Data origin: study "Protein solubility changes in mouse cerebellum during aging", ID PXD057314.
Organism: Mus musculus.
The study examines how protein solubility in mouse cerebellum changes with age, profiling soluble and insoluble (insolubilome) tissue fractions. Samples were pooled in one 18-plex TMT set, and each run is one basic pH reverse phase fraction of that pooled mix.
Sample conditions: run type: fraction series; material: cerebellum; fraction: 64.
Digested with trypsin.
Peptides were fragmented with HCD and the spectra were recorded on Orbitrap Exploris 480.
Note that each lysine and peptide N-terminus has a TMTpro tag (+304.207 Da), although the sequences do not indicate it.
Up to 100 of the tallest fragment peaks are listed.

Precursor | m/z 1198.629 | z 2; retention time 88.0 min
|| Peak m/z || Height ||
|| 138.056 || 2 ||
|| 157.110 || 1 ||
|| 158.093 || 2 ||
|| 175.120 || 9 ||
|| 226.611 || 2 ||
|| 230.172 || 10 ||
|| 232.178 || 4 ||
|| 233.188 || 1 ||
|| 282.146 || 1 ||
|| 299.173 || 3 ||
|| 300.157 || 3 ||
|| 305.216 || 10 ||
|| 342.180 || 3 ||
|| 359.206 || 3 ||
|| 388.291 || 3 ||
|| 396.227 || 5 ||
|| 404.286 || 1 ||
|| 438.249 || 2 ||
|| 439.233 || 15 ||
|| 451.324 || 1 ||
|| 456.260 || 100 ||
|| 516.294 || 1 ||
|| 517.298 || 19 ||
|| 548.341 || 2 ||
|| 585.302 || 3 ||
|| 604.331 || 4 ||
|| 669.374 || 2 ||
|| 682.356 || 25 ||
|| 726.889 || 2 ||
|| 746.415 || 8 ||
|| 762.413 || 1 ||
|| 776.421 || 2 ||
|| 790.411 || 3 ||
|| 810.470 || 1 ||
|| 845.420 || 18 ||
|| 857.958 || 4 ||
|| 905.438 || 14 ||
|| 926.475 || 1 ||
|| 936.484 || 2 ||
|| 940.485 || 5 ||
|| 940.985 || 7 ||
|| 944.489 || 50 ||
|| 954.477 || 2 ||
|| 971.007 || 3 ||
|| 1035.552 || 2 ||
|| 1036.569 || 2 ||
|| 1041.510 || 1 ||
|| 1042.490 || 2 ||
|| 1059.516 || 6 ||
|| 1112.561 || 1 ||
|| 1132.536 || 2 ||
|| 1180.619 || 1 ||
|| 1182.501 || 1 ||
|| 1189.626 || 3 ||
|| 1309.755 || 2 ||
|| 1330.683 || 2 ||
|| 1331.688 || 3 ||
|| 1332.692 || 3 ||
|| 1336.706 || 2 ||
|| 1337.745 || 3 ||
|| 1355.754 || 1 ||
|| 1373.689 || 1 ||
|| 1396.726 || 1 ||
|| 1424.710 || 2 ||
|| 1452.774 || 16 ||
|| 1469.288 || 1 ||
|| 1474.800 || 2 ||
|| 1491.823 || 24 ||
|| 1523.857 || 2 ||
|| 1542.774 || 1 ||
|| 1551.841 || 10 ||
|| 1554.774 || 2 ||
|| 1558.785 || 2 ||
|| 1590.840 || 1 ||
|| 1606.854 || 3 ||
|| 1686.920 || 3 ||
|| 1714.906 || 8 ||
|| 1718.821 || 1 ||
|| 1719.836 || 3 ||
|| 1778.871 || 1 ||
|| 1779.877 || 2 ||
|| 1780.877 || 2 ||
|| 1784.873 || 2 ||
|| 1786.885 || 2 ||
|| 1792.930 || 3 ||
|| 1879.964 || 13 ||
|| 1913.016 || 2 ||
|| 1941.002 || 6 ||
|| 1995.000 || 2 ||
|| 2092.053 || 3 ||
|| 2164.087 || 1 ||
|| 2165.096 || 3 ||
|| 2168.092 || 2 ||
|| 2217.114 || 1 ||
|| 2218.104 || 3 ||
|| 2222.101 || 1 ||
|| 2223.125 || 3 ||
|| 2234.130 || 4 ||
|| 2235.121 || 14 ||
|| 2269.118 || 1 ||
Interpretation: PDSWDKDVYPEPPSR (0.99)
Modifications: only the fixed ones
From protein: NADH dehydrogenase [ubiquinone] 1 beta subcomplex subunit 10 (Ndufb10, Q9DCS9)
Protein positions: 2-16
Stretches of unproven order: P13-S14
Ion assignments:
175.120	y1
359.206	y3
456.260	y4
585.302	y5
682.356	y6
845.420	y7
944.489	y8
1059.516	y9
1491.823	y10
746.415	y10^2
1606.854	y11
1792.930	y12
1879.964	y13
940.485	y13^2
1995.000	y14
517.298	b2
604.331	b3
790.411	b4
905.438	b5
1337.745	b6
1452.774	b7
726.889	b7^2
1551.841	b8
776.421	b8^2
1714.906	b9
857.958	b9^2
1941.002	b11
971.007	b11^2
157.110	y1-H2O
158.093	y1-NH3
342.180	y3-NH3
438.249	y4-H2O
439.233	y4-NH3
926.475	y8-H2O
1041.510	y9-H2O
1042.490	y9-NH3
1474.800	y10-NH3
762.413	a4
1309.755	a6
1686.920	a9
1913.016	a11
1189.626	parent-H2O^2
282.146	internal-PPS
548.341	internal-DK
810.470	internal-KDVY
305.216	whole tag
940.985	y13^2+i